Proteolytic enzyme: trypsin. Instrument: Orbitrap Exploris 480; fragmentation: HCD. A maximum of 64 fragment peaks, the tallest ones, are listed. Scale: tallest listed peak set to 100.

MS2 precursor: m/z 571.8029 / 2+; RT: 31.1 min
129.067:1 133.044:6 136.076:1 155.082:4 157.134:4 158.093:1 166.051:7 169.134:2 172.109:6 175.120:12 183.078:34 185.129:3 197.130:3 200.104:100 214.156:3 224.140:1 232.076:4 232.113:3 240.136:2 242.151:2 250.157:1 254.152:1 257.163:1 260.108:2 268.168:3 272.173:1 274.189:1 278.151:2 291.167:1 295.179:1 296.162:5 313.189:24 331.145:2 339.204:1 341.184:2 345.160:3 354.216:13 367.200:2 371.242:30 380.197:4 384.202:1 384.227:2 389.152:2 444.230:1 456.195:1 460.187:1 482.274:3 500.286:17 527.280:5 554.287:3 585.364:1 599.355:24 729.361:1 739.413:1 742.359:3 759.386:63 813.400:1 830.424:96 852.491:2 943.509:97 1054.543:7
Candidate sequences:
- AQLAC[Carbamidomethyl]VEPVR, very high
Calculated mass: 1141.5914 Da
Precursor error: -0.1 ppm
Backbone bonds with an ion: 8 of 9
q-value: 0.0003
Precursor neutral mass: 1141.591 Da
Peptide ends: one end was not made by the enzyme
Order not shown by the fragments: A1-Q2
Annotated peaks: C(cam) immonium 133.044; int(LA-28) 157.134; y1-17 158.093; int(PV-28) 169.134; a2 172.109; y1 175.120; b2-17 183.078; int(LA) 185.129; int(PV) 197.130; b2 200.104; int(QL-28) 214.156; int(AC[Carbamidomethyl]) 232.076; int(C[Carbamidomethyl]V-28) 232.113; int(QL) 242.151; y2-17 257.163; int(C[Carbamidomethyl]V) 260.108; y2 274.189; b3-18 295.179; b3-17 296.162; b3 313.189; int(AC[Carbamidomethyl]V) 331.145; int(LAC[Carbamidomethyl]) 345.160; y3-17 354.216; b4-17 367.200; y3 371.242; y6(2+) 380.197; b4 384.227; int(C[Carbamidomethyl]VE) 389.152; int(LAC[Carbamidomethyl]V) 444.230; int(AC[Carbamidomethyl]VE) 460.187; y4-18 482.274; y4 500.286; y9-18(2+) 527.280; y5 599.355; y6-17 742.359; y6 759.386; y7-17 813.400; y7 830.424; y8 943.509; y9-17 1054.543